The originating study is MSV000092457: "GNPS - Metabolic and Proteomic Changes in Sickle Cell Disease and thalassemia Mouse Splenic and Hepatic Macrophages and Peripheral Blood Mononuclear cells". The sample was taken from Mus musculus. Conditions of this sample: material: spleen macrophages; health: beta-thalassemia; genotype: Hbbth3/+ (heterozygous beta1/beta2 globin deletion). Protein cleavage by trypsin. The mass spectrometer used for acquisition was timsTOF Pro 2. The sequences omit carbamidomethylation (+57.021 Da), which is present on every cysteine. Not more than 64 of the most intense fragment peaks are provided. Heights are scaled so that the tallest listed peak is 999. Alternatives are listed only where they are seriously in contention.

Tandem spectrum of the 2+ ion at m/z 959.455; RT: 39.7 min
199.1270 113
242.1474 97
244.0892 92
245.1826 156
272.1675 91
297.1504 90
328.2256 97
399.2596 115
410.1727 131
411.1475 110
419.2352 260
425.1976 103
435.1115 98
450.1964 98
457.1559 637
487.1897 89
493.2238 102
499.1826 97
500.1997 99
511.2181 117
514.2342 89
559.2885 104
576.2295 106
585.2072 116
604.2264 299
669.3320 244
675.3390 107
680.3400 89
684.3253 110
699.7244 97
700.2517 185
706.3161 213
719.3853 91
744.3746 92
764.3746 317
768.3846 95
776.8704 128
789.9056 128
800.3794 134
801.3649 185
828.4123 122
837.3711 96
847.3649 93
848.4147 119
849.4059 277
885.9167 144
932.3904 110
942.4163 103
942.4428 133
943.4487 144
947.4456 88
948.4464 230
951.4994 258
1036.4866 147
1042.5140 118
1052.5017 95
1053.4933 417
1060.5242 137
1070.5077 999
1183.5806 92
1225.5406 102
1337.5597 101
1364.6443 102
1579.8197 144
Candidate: ILTEQNQDQPEDDFII
Confidence: probable, 90%
Not ruled out: -
Mods: none | Calculated mass: 1916.9004 Da | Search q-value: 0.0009 | Protein's organism: Mus musculus | Neutral mass: 1916.895 Da | Residues whose order the peaks leave open: I1-T3, E4-D8, P10-F14
Peak annotations:
245.18	y2
848.41	y7
328.23	b3
942.44	b8
1070.51	b9
1052.50	b9-H2O
1053.49	b9-NH3
1042.51	a9
943.45	b8 13C
Likely interfering peptide: EVQGNESDLFMSYFPR/2 at m/z 959.93, with y5 669.33, y7 947.45, y8 1060.52, b12 1337.56